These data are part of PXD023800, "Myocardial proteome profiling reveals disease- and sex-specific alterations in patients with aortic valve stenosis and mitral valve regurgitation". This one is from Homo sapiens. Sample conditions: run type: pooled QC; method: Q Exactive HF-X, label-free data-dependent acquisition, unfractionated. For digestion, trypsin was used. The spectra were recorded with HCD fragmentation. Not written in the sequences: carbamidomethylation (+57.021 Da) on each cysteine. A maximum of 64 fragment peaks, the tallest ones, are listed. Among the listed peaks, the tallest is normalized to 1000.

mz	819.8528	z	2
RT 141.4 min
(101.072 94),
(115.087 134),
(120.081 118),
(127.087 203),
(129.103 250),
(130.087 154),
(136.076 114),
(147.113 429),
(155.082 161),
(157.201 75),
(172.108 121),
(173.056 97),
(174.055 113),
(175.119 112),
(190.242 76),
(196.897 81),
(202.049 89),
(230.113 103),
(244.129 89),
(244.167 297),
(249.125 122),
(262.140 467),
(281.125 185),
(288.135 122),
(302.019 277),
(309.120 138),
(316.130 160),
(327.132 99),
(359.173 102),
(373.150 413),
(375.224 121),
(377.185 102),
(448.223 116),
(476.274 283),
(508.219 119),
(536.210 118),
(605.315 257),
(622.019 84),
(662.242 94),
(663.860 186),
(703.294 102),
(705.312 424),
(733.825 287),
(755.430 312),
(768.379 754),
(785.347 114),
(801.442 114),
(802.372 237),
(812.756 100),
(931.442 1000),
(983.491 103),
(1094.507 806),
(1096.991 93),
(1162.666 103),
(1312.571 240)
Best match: GDGPW(+31.99)YYYETIDK
Match probability: 0.90
Modifications: dioxidation on W5
Molecular formula: C76H99N15O26
Mass error: +1.5 ppm
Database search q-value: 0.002
From protein: NADH dehydrogenase [ubiquinone] 1 beta subcomplex subunit 5, mitochondrial (NDUFB5, O43674)
Organism: Homo sapiens
Stretches of unproven order: G1-D2
Explained peaks: {"y7": 931.44, "y8": 1094.51, "y6": 768.38, "y2": 262.14, "y1": 147.11, "y10^2+": 705.31, "internal GPW(+31.99)": 373.15, "y11^2+": 733.83, "y4": 476.27, "y5": 605.32, "y1-H2O": 129.10, "y9": 1312.57, "internal GP-CO": 127.09, "internal GP": 155.08, "internal PW(+31.99)": 316.13, "y1-NH3": 130.09, "b4-H2O": 309.12, "internal PW(+31.99)-CO": 288.14, "y3": 375.22, "imm Y": 136.08, "b4": 327.13, "b2": 173.06, "y2-H2O": 244.13}